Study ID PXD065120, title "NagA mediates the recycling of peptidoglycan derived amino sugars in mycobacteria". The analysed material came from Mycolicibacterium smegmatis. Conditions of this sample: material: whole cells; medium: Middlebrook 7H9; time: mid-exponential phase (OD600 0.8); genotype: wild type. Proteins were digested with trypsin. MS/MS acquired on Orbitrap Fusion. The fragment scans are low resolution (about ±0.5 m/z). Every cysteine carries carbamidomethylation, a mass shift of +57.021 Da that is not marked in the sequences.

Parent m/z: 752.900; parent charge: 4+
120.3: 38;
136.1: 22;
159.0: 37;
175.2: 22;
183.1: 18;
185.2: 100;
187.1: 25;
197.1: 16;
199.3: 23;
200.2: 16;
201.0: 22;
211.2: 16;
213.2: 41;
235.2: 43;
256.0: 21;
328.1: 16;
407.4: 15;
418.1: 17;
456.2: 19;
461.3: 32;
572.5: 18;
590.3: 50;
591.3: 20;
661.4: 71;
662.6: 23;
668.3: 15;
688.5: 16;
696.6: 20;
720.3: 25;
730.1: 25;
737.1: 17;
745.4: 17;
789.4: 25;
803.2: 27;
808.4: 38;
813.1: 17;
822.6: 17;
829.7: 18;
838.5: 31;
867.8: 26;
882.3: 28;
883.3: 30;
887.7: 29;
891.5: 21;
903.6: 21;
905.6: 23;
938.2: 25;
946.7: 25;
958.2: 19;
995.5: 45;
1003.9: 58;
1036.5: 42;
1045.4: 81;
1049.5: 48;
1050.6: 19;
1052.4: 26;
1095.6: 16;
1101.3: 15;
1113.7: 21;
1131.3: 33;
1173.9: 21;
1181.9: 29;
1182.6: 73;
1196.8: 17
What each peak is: {"y1 +R": 175.2, "y4 +NAT": 461.3, "y5 +E": 590.3, "y6 +A": 661.4, "y7 +F": 808.4, "y9 +DL": 1036.5, "y14(2+)": 803.2, "y15(2+) +E": 867.8, "y17(2+) +SA": 946.7, "y18(2+) +N": 1003.9, "y20(2+) +AL": 1095.6, "y21(2+) +A": 1131.3, "y22(2+) +T": 1181.9, "b2 +VL": 213.2, "b16(2+)": 838.5, "b21(2+)": 1101.3, "a2": 185.2, "F immonium": 120.3, "y5 13C": 591.3}
Proposed peptide: VLISPHTAALNSAEDRLIADLFAENATR
Certainty: 99%
Mods: none | Elemental formula: C131H214N38O43 | Calculated monoisotopic mass: 3007.5727 Da | Share of listed intensity explained: 39% | Backbone bonds with an ion: 15 of 27 | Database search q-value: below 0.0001 | Protein match: D-isomer specific 2-hydroxyacid dehydrogenase, NAD-binding (MSMEG_3422, A0QXT8) | Position in protein: 299-326 | Organism: Mycolicibacterium smegmatis | Residues whose order the peaks leave open: V1-L2, I3-H6, A9-L10, S12-A13, D15-R16, L17-A19, D20-L21, N25-T27